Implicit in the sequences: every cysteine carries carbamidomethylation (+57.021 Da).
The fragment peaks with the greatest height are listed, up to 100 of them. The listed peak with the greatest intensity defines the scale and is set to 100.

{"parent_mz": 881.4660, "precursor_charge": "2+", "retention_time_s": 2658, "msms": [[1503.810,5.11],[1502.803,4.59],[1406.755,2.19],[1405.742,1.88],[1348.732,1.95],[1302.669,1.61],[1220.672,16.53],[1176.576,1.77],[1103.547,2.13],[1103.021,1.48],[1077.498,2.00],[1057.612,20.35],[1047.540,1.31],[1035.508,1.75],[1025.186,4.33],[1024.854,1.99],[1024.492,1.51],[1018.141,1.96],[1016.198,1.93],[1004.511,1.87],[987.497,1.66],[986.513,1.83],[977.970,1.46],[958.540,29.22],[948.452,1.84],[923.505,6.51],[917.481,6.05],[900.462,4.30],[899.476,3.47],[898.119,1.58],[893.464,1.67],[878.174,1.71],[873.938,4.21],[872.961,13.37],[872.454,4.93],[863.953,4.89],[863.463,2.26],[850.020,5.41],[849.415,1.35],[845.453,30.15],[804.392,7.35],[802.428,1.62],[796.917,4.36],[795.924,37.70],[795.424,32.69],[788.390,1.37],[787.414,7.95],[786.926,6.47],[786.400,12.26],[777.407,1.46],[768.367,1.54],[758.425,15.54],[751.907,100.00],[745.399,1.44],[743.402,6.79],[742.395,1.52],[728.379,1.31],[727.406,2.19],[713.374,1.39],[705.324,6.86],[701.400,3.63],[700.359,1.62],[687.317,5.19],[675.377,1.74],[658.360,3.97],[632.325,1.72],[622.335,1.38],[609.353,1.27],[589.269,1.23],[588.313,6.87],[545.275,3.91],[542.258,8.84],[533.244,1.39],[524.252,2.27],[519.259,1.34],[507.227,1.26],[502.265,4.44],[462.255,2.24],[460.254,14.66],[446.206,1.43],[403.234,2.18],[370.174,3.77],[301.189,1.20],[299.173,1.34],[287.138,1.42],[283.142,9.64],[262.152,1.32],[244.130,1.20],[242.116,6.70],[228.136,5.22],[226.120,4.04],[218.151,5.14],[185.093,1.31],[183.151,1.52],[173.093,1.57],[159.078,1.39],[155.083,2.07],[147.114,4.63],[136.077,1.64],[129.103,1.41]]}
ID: ATSPGQYVLSGLQGGQAK
P(correct): 0.99
Other possibilities: n/a
Modified residues: none; Calculated monoisotopic mass: 1760.9057 Da; Mass error: +6.7 ppm; Explained intensity: 77%; Source protein: SHC-transforming protein 4 (SHC4, Q6S5L8); Species: Homo sapiens; Order not fixed by the main ion series: A1-T2, G15-Q16
Marked peaks: 751.91 -> y15^2+; 795.92 -> y16^2+ 13C; 795.42 -> y16^2+; 845.45 -> y9; 958.54 -> y10; 1057.61 -> y11; 1220.67 -> y12; 758.43 -> y8; 460.25 -> y5; 872.96 -> p-17^2+; 283.14 -> internal PGQ; 542.26 -> b6; 804.39 -> b8; 588.31 -> y6; 705.32 -> b7; 743.40 -> y15-17^2+; 242.12 -> b3-18; 917.48 -> b9; 687.32 -> b7-18; 218.15 -> y2; 1503.81 -> y15 13C; 872.45 -> p-18^2+; 147.11 -> y1; 1502.80 -> y15; 900.46 -> b9-17; 658.36 -> internal PGQYVL; 545.28 -> internal PGQYV; 370.17 -> internal SPGQ; 701.40 -> y7; 899.48 -> b9-18; 524.25 -> b6-18; 1406.76 -> y14 13C; 403.23 -> y4; 155.08 -> b2-18; 1348.73 -> y13; 1405.74 -> y14; 1004.51 -> b10; 986.51 -> b10-18; 987.50 -> b10-17; 136.08 -> Y immonium; 1302.67 -> b13; 173.09 -> b2; 446.21 -> internal PGQY; 129.10 -> y1-18; 299.17 -> internal GLQ; 185.09 -> internal SP

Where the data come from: The sample originates from Homo sapiens. Fragmentation = HCD.